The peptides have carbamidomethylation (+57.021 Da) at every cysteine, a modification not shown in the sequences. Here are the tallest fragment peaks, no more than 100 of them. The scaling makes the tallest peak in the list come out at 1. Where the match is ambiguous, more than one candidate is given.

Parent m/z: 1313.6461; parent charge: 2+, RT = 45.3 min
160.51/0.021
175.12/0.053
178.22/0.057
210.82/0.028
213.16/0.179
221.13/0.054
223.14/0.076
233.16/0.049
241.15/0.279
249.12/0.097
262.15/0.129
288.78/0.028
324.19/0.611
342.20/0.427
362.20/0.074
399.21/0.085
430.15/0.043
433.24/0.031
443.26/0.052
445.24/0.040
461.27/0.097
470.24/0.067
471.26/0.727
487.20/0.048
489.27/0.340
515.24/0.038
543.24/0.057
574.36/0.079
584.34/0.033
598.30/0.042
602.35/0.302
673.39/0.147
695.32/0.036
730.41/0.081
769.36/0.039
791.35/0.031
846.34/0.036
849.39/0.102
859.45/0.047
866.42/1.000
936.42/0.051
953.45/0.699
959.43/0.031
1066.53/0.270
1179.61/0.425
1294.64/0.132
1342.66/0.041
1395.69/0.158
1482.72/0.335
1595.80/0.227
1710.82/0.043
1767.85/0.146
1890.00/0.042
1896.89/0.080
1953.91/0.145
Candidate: (+42.01)-VVTFIAGEGDISTDLLSPGNQAHSR [probable]
Modifications: acetylation on the N-terminus; Matched intensity: 93%; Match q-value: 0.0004; Source protein: Aconitase (Fjoh_1951, A5FII7); Measured neutral mass: 2625.278 Da; Stretches of unproven order: V1-V2, G19-N20
Peak assignments:
y1	175.12
a2	213.16
internal TF-CO	221.13
b2-H2O	223.14
b2	241.15
internal TF	249.12
y2	262.15
b3-H2O	324.19
b3	342.20
internal TFI	362.20
y3	399.21
internal TFIA	433.24
a4	461.27
y4	470.24
b4-H2O	471.26
b4	489.27
a5	574.36
b5-H2O	584.34
y5	598.30
b5	602.35
b6	673.39
y6-NH3	695.32
b7	730.41
y7	769.36
y8-NH3	849.39
b8	859.45
y8	866.42
y9-NH3	936.42
y9	953.45
y10	1066.53
y11	1179.61
y12	1294.64
y13	1395.69
y14	1482.72
y15	1595.80
y16	1710.82
y17	1767.85
y18	1896.89
y19	1953.91

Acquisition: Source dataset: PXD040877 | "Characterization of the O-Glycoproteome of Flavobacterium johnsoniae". Biological source: Flavobacterium johnsoniae UW101. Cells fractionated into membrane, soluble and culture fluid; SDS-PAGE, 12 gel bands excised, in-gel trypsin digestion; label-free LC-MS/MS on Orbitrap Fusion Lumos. Peptides were produced with trypsin as the protease. Instrument for these spectra: Orbitrap Fusion Lumos.